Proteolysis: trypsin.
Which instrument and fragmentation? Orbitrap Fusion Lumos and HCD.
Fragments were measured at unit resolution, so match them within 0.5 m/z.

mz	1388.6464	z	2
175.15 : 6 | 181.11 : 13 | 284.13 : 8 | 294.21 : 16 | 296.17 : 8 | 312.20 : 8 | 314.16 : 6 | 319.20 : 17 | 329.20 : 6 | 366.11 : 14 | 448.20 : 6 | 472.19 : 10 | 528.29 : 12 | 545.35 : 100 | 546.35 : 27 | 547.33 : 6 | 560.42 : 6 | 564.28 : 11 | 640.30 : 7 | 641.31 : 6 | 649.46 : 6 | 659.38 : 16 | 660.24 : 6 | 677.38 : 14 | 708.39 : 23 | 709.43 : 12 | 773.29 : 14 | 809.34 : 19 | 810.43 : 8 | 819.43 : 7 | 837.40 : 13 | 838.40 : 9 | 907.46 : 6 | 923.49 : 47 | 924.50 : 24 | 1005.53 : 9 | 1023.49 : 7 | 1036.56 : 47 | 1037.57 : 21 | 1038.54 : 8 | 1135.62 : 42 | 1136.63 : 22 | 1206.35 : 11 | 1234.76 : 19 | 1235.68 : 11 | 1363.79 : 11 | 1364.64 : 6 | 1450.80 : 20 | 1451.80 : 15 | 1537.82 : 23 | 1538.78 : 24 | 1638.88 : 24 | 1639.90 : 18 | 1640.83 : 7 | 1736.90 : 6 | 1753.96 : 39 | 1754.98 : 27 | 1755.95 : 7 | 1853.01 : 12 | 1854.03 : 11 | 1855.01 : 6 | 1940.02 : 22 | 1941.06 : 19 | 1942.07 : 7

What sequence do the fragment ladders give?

The uncharged mass of the precursor at m/z 1388.6464 (2+) is 2775.278 Da.

y series read C-terminus first; origin at water plus a proton (19.018):
y1 175.15: +156.13 = R
y3 319.20: +144.05 = a gap, perhaps G + S
y4 448.20: +129.00 = E
y5 545.35: +97.15 = P
y6 708.39: +163.04 = Y
y8 923.49: +215.10 = a gap, perhaps K/Q + S, or N + T
y9 1036.56: +113.07 = L/I
y10 1135.62: +99.06 = V
y11 1234.76: +99.14 = V
y12 1363.79: +129.03 = E
y13 1450.80: +87.01 = S
y14 1537.82: +87.02 = S
y15 1638.88: +101.06 = T
y16 1753.96: +115.08 = D
y17 1853.01: +99.05 = V
y18 1940.02: +87.01 = S
What is left from the last y ion to MH+: 836.27 = an open gap

b ladder as read from the N-terminus, with a proton (1.007) as the base:
b? 366.11: +365.10 = an open gap
b? 564.28: +198.17 = a gap, perhaps P + T, or V + V
b? 677.38: +113.10 = L/I
b? 837.40: +160.02 = C(+57.02)
b? 1023.49: +186.09 = a gap, perhaps W, or A + D, or E + G, or S + V

So far the sequence reads {365.10}{198.17}LC(cam)SVDTSSEVVL{215.10}YPE{144.05}R, with masses in place of the unread parts. I and L are not distinguished.

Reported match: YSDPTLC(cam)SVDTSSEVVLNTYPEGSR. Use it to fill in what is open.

365.10: YSD, 365.122 by calculation
198.17: PT, 198.100 by calculation
215.10: NT, 215.091 by calculation
144.05: GS, 144.053 by calculation
Its calculated mass is 2775.255 Da, and the precursor gives 2775.278.

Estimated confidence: very strong
Fragment matches:
175.15: y1+
319.20: y3+
366.11: b3+
448.20: y4+
528.29: y5-NH3+
545.35: y5+
564.28: b5+
649.46: a6+
659.38: b6-H2O+
660.24: b6-H2O+ isotope
677.38: b6+
708.39: y6+
709.43: y6+ isotope
809.34: y7+ or a7+
819.43: b7-H2O+
837.40: b7+
838.40: b7+ isotope
907.46: b8-NH3+
923.49: y8+
1005.53: b9-H2O+
1023.49: b9+
1036.56: y9+
1037.57: y9+ isotope
1135.62: y10+
1136.63: y10+ isotope
1206.35: y22++
1234.76: y11+
1235.68: y11+ isotope
1363.79: y12+
1364.64: y12+ isotope
1450.80: y13+
1451.80: y13+ isotope
1537.82: y14+
1538.78: y14+ isotope
1638.88: y15+
1639.90: y15+ isotope
1736.90: y16-NH3+
1753.96: y16+
1754.98: y16+ isotope
1853.01: y17+
1854.03: y17+ isotope
1940.02: y18+
1941.06: y18+ isotope